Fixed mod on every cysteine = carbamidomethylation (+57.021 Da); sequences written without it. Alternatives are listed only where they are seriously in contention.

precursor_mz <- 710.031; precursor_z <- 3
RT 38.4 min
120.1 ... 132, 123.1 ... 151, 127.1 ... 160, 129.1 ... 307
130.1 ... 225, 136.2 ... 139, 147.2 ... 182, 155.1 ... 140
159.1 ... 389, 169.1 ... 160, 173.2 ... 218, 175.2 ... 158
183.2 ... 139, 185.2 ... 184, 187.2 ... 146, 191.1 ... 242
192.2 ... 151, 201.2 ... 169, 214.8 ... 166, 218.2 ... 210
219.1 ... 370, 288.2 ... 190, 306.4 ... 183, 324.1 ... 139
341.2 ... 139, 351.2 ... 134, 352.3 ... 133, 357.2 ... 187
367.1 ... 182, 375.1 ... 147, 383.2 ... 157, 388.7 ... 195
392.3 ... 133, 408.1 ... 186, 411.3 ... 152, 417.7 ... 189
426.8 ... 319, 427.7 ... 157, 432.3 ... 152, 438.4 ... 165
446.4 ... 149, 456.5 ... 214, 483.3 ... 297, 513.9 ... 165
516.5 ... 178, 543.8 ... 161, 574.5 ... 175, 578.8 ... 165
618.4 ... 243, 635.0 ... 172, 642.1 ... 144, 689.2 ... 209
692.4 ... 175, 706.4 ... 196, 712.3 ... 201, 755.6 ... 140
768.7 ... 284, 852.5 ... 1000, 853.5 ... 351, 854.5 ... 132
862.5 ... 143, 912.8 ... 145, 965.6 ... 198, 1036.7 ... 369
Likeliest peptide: M(ox)ASTWLGESIALPHGTIEAK, probability 99%
Mods: oxidation on M1 | Theoretical neutral mass: 2127.0670 Da | Explained intensity: 42% | Cleavages seen: 10 of 19 | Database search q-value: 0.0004 | Neutral mass: 2127.071 Da
Fragment ions:
mz,ion
147.2,y1
218.2,y2
618.4,y6
755.6,y7
852.5,y8
426.8,y8++
965.6,y9
483.3,y9++
1036.7,y10
768.7,y15++
219.1,b2
706.4,b6
129.1,y1-H2O
120.1,a1
191.1,a2
201.2,b2-H2O or y2-NH3
159.1,imm. W
853.5,y8 isotope

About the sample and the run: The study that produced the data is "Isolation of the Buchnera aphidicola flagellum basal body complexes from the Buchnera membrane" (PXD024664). Source species: Buchnera aphidicola str. APS (Acyrthosiphon pisum). Sample details: strain: APS (symbiont of Acyrthosiphon pisum); material: Buchnera cells isolated from pea aphids; host: Acyrthosiphon pisum line LSR1, 4th instar. For digestion, trypsin was used. For these measurements the instrument was Orbitrap Fusion. The fragment scans are low resolution (about ±0.5 m/z).